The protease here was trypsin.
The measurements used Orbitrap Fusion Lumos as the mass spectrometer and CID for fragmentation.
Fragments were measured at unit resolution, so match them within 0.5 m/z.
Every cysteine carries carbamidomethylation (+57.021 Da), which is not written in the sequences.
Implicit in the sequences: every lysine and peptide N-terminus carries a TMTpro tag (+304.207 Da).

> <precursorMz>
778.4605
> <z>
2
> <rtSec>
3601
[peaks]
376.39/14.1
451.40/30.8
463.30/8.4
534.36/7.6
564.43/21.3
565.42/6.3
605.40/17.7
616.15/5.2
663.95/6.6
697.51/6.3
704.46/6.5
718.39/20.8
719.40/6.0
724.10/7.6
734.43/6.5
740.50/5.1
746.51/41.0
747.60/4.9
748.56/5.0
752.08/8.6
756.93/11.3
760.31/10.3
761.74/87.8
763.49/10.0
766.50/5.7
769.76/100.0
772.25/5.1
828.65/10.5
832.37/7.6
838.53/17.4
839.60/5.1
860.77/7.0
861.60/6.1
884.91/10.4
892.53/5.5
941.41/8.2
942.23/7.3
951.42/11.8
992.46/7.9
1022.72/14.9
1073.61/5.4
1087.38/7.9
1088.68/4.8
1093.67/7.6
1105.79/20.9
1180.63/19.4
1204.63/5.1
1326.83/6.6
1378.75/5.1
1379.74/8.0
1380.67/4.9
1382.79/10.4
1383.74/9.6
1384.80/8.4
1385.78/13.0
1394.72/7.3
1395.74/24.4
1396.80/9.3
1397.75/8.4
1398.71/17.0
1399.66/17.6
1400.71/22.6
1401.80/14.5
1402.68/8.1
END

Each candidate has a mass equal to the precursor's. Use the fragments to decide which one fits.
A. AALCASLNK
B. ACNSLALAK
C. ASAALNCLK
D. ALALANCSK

ASAALNCLK, option C. The b and y ion matches total 5 for A, 4 for B, 16 for C and 5 for D.

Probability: 99%
Annotation: [(376.39, "b1"), (451.40, "y1"), (463.30, "b2"), (534.36, "b3"), (564.43, "y2"), (565.42, "y2 M+1"), (605.40, "b4"), (718.39, "b5"), (719.40, "b5 M+1"), (769.76, "prec-H2O 2+"), (832.37, "b6"), (838.53, "y4"), (839.60, "y4 M+1"), (951.42, "y5"), (992.46, "b7"), (1022.72, "y6"), (1088.68, "b8-NH3"), (1093.67, "y7"), (1105.79, "b8"), (1180.63, "y8")]